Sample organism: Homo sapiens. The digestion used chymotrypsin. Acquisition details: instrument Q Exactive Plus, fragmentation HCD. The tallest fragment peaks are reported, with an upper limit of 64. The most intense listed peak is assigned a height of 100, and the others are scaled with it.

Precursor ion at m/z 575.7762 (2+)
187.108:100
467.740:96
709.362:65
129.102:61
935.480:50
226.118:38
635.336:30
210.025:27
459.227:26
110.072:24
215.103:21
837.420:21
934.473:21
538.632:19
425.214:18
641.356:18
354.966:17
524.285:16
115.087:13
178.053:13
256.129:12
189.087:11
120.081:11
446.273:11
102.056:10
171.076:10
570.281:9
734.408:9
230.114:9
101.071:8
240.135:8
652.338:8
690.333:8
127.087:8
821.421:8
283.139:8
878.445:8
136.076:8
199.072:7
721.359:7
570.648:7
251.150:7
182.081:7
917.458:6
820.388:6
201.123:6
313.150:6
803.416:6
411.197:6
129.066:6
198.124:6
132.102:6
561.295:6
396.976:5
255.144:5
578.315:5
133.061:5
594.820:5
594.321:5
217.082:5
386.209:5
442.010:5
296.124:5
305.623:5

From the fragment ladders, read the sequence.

Charge 2+ and m/z 575.7762 put the neutral mass of the precursor at 1149.538 Da.

Reading from the C-terminal end, the y series starts at water plus a proton (19.018):
y1 182.081: +163.063 = Y
y3 425.214: +243.133 = maybe D + K, or R + S; order not shown
y4 524.285: +99.071 = V
y5 652.338: +128.053 = Q
y6 709.362: +57.024 = G
y7 837.420: +128.058 = Q
y8 934.473: +97.053 = P
MH+ - last y ion: 216.07 = maybe D + T, or E + S; order not shown

What the steps support is <gap 216.07>PQGQV<gap 243.133>Y; they leave the rest open.

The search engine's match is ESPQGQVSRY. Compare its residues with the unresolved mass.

216.07: ES, 216.075 by calculation
243.133: SR, 243.133 by calculation
The peptide's calculated mass is 1149.541 Da.

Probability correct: 0.99
Ion assignments: 101.07 is immonium Q; 102.06 is a1; 136.08 is immonium Y; 182.08 is y1; 189.09 is a2; 199.07 is b2-H2O; 217.08 is b2; 283.14 is internal-PQG; 296.12 is b3-H2O; 313.15 is internal-SPQ; 411.20 is internal-PQGQ; 425.21 is y3; 459.23 is y8-NH3++; 467.74 is y8++; 524.29 is y4; 652.34 is y5; 709.36 is y6; 820.39 is y7-NH3; 837.42 is y7; 934.47 is y8